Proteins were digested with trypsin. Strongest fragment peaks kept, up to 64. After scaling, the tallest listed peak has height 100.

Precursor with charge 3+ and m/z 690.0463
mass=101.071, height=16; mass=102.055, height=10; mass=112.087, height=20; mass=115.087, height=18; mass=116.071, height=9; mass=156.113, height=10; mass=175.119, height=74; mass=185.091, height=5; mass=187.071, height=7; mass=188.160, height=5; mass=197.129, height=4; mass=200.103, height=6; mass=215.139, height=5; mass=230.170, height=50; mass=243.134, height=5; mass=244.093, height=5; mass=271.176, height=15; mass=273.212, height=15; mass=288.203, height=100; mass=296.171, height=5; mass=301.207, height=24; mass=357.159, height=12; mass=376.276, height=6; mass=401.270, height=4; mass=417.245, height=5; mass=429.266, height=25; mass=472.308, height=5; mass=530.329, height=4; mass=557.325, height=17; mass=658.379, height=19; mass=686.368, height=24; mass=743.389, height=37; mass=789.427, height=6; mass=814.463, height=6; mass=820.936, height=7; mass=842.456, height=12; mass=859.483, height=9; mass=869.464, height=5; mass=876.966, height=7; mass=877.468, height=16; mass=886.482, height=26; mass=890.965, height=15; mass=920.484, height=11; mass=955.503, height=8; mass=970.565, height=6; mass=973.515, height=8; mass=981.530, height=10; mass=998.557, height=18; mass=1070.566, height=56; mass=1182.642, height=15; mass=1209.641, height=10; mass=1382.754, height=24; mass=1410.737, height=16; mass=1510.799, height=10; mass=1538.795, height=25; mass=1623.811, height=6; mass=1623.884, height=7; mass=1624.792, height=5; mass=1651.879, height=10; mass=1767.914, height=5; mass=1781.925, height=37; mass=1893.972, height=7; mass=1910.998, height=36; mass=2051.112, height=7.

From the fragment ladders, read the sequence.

With a charge of 3+, the precursor at m/z 690.0463 amounts to 2067.117 Da as a neutral molecule.

Reading the y ions from the C-terminus, with water plus a proton (19.018) as the start:
y1 175.119: +156.101 = R
y2 288.203: +113.084 = L/I
y3 417.245: +129.042 = E
y4 530.329: +113.084 = L/I
y6 789.427: +259.098 = a gap that may be C(+57.02) + V, or M + Q (this step gives no order)
y7 886.482: +97.055 = P
y8 973.515: +87.033 = S
y9 1070.566: +97.051 = P
y ion 1382.754: +312.188 = tentatively R + R
y ion 1767.914: +385.160 = an open gap
Delta (MH+ - last y): 300.21 = A with the terminal +229.16

The b series goes from the N-terminus, and its starting value is a proton (1.007):
b1 301.207: +300.200 = A with the terminal +229.16
b2 429.266: +128.059 = Q
b ion 557.325: +128.059 = a gap that may be Q, or A + G (this step gives no order)
b ion 686.368: +129.043 = E
b ion 743.389: +57.021 = G
b ion 842.456: +99.067 = V
b ion 998.557: +156.101 = R
b ion 1182.642: +184.085 = a gap that may be P + S (this step gives no order)
b ion 1410.737: +228.095 = a gap that may be D + L/I, or E + V, or M + P, or N + N (this step gives no order)
b ion 1538.795: +128.058 = Q
b ion 1651.879: +113.084 = L/I
(MH+ - H2O) less the final b ion: 398.23 = an open gap

Joining the ladders at b 1410.737 and y 789.427: 131.03 = M

Combined: [TMT6plex]-AQ[gap 128.059]EGVRPSPMQLELR. These steps give only the mass of each gap. Leu and Ile weigh the same, so both are written L.

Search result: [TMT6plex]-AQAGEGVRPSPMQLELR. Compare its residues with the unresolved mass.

128.059 = AG (calculated 128.059)
The whole peptide comes to 2067.110 Da, against 2067.117 measured.

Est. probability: 0.99
Peak assignments:
| m/z | ion |
|---|---|
| 101.071 | imm(Q) |
| 102.055 | imm(E) |
| 112.087 | imm(R-NH3) |
| 175.119 | y1 |
| 185.091 | internal-PS |
| 187.071 | internal-GE |
| 200.103 | internal-QA |
| 215.139 | internal-LE-CO |
| 230.170 | whole tag |
| 243.134 | internal-LE |
| 244.093 | internal-GEG |
| 271.176 | y2-NH3 |
| 273.212 | a1 |
| 288.203 | y2 |
| 301.207 | b1 |
| 357.159 | internal-PMQ |
| 401.270 | a2 |
| 417.245 | y3 |
| 429.266 | b2 |
| 472.308 | a3 |
| 530.329 | y4 |
| 557.325 | b4 |
| 686.368 | b5 |
| 743.389 | b6 |
| 789.427 | y6 |
| 814.463 | a7 |
| 842.456 | b7 |
| 886.482 | y7 |
| 890.965 | b15++ |
| 955.503 | y8-H2O |
| 970.565 | a8 |
| 973.515 | y8 |
| 981.530 | b8-NH3 |
| 998.557 | b8 |
| 1070.566 | y9 |
| 1182.642 | b10 |
| 1209.641 | y10-NH3 |
| 1382.754 | y12 |
| 1410.737 | b12 |
| 1510.799 | a13 |
| 1538.795 | b13 |
| 1623.884 | a14 |
| 1651.879 | b14 |
| 1767.914 | y16 |